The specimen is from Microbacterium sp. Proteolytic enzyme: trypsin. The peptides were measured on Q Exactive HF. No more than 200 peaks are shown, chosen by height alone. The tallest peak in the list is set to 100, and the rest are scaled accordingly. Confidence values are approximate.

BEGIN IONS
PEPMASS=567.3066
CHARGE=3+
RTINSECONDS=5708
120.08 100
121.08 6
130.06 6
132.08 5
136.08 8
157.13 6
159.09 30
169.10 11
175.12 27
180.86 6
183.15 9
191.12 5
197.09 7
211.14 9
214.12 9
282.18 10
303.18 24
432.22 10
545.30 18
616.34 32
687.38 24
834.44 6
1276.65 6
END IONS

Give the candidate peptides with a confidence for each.
VNPLALEEFAALEQR
Probability correct: 0.99

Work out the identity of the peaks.
120.08	Imm-F
121.08	Imm-F isotope
175.12	y1
183.15	internal-PL-CO
197.09	b2-NH3
211.14	internal-PL
214.12	b2
282.18	internal-PLA
303.18	y2
432.22	y3
545.30	y4
616.34	y5
687.38	y6
834.44	y7
1276.65	y11

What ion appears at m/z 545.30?
The peak at m/z 545.30 is y4: the last 4 residues (LEQR), charge 1+.

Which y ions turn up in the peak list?
y1, y2, y3, y4, y5, y6, y7 and y11.